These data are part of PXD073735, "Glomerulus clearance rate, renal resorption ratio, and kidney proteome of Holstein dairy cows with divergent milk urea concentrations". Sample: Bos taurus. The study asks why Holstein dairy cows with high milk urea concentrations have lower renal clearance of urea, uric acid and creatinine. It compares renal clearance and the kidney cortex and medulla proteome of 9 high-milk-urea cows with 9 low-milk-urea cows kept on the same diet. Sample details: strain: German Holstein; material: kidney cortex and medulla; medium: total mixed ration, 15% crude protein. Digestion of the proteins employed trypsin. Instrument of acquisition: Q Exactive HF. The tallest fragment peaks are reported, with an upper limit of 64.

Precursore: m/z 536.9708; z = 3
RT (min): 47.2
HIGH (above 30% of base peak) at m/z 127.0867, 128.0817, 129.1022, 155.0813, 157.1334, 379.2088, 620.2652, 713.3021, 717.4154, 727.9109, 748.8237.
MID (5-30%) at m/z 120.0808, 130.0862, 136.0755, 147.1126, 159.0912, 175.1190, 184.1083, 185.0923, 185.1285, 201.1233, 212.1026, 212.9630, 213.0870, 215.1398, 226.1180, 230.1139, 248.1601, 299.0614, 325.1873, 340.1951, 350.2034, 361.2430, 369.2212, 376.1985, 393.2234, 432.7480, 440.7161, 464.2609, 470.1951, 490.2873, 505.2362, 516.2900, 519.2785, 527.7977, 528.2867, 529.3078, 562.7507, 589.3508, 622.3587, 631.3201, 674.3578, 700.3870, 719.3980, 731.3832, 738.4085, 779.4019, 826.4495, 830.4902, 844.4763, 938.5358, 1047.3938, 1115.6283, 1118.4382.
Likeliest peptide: GPPNKGDLLQVEITK - 99%
Modified residues: none
Elemental formula: C71H121N19O23
Precursor error: +1.4 ppm
Bond coverage: 10 of 14
Protein match: Rho guanine nucleotide exchange factor 16 (ARHGEF16, A0AAF6DLE6)
Position in protein: 622-636
Species: Bos taurus
Neutral mass: 1607.891 Da
Residues whose order the peaks leave open: G1-P2, P3-N4, G6-L8
Fragment annotation:
147.1126	y1
248.1601	y2
361.2430	y3
490.2873	y4
589.3508	y5
717.4154	y6
830.4902	y7
1115.6283	y10
622.3587	y11^2
727.9109	y13^2
155.0813	b2
779.4019	b8
129.1022	y1-H2O
130.0862	y1-NH3
700.3870	y6-NH3
350.2034	y6-H2O^2
719.3980	y13-NH3^2
127.0867	a2
340.1951	int(PNK)